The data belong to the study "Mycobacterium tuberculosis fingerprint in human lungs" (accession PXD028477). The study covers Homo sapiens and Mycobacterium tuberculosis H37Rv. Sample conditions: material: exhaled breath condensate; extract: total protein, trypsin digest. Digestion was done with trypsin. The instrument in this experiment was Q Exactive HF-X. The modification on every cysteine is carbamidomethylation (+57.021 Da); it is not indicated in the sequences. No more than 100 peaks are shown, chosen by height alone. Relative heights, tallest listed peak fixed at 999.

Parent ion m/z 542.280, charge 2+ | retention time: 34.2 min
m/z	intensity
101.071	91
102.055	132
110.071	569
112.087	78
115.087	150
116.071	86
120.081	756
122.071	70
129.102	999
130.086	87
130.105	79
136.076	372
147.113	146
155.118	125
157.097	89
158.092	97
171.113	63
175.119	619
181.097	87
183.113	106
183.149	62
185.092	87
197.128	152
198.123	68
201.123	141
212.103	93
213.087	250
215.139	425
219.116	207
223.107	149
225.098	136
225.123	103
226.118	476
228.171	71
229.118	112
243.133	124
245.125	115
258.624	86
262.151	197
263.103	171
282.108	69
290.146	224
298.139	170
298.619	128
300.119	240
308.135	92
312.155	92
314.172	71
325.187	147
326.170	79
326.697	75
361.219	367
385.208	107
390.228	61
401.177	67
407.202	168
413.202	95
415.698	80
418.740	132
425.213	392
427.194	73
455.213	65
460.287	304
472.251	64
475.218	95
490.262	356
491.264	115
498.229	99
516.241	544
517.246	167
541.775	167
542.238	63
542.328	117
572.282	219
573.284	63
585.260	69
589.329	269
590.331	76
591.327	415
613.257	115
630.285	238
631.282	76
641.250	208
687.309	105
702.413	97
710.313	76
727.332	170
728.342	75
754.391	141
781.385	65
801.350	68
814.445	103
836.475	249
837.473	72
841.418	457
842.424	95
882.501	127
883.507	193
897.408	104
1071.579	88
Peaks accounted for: y1 at 175.119; y2 at 262.151; y3 at 361.219; y4 at 460.287; y5 at 591.327; y6 at 754.391; y7 at 841.418; b2 at 243.133; y1-17 at 158.092; y2-17 at 245.125; b2-18 at 225.123; b3-18 at 312.155; b4-18 at 475.218; a1 at 102.055; a2 at 215.139; immonium R-17 at 112.087; immonium Y at 136.076; y7 13C at 842.424
Peptide: ELSYMVVSR
Certainty: confident
Competing matches: nothing close
Modifications: none; Molecular formula: C47H78N12O15S; Monoisotopic mass: 1082.5430 Da; Bond coverage: 7 of 8; Protein match: CD109 antigen (CD109, Q6YHK3); Observed mass: 1082.545 Da